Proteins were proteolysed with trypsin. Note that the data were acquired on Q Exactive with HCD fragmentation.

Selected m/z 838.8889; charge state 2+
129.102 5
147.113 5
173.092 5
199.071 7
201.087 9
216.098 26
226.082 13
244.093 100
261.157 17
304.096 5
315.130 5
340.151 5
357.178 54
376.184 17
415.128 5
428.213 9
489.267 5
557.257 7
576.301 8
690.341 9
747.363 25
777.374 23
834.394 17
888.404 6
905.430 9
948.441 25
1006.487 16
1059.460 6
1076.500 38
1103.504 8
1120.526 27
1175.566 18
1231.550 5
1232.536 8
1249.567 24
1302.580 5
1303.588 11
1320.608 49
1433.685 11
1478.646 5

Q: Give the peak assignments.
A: y1 +K 147.113, y2 +N 261.157, y3 +D 376.184, y4 +I 489.267, y5 +S 576.301, y6 +N 690.341, y7 +S 777.374, y8 +Q 905.430, y9 +T 1006.487, y10 +N 1120.526, y11 +E 1249.567, y12 +A 1320.608, y13 +I 1433.685, b2 +NE 244.093, b3 +I 357.178, b4 +A 428.213, b5 +E 557.257, y1-H2O 129.102, y8-NH3 888.404, y10-NH3 1103.504, y11-H2O 1231.550, y11-NH3 1232.536, y12-H2O 1302.580, y12-NH3 1303.588, b2-H2O 226.082, b3-NH3 340.151, a2 216.098, int. AE-CO 173.092, int. AE 201.087, int. AEN 315.130

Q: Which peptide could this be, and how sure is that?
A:
1) NEIAENTQSNSIDNK, probability 0.99

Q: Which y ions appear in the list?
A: y1, y2, y3, y4, y5, y6, y7, y8, y9, y10, y11, y12 and y13.